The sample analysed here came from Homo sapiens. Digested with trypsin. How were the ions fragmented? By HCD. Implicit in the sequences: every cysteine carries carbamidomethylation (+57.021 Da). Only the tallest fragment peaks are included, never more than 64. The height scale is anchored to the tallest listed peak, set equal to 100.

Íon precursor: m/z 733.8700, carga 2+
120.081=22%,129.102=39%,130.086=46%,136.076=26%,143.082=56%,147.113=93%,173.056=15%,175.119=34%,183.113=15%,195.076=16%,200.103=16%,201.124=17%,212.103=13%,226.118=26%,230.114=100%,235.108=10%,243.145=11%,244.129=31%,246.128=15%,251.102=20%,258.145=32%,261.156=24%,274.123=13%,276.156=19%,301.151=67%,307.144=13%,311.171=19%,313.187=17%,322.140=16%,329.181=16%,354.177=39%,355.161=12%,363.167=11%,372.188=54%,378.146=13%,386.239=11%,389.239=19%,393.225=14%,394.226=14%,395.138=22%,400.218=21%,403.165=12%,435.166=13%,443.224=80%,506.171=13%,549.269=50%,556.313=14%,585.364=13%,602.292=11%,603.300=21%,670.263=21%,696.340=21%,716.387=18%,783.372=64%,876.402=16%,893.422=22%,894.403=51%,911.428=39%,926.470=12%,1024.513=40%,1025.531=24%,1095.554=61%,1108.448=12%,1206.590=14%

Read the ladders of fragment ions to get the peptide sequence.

The neutral mass calculated from the precursor m/z 733.8700 and charge 2+ is 1465.725 Da.

The y series goes from the C-terminus, and its starting value is water plus a proton (19.018):
y1 147.113: +128.095 = K
y2 276.156: +129.043 = E
y3 389.239: +113.083 = L/I
y4 549.269: +160.030 = C(+57.02)
y5 696.340: +147.071 = F
y6 783.372: +87.032 = S
y7 911.428: +128.056 = Q
y8 1024.513: +113.085 = L/I
y9 1095.554: +71.041 = A
From the final y ion to the whole peptide (MH+): 371.18 = an unassigned stretch

b series, read from the N-terminus, beginning at a proton (1.007):
b? 143.082: +142.075 = possibly A + A
b? 244.129: +101.047 = T
b? 372.188: +128.059 = Q
b? 443.224: +71.036 = A
b? 556.313: +113.089 = L/I

What the steps support is [gap 142.075]TQALQSFCLEK; they leave the rest open. Read L as L or I.

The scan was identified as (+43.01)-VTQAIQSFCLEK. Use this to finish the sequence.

(+43.01)-V accounts for the 142.075 gap (calc. 142.074).
The peptide's calculated mass is 1465.724 Da.

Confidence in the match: 99%
Peak annotations: 230.11 = internal TQ, 147.11 = y1, 443.22 = b4, 301.15 = internal TQA, 783.37 = y6, 1095.55 = y9, 143.08 = b1, 372.19 = b3, 894.40 = y7-NH3, 549.27 = y4, 130.09 = y1-NH3, 1024.51 = y8, 129.10 = y1-H2O, 911.43 = y7, 354.18 = b3-H2O, 258.15 = y2-H2O, 244.13 = b2, 226.12 = b2-H2O, 893.42 = y7-H2O, 120.08 = F immonium, 395.14 = internal SFC, 400.22 = internal AIQS, 696.34 = y5, 603.30 = y10-H2O^2+, 389.24 = y3, 276.16 = y2, 311.17 = internal IQS-H2O, 313.19 = internal QAI, 329.18 = internal IQS, 200.10 = internal QA, 246.13 = internal CL-CO, 1206.59 = y10-NH3, 556.31 = b5, 212.10 = internal TQ-H2O, 274.12 = internal CL, 355.16 = b3-NH3, 403.17 = internal CLE, 363.17 = internal QSF, 235.11 = internal SF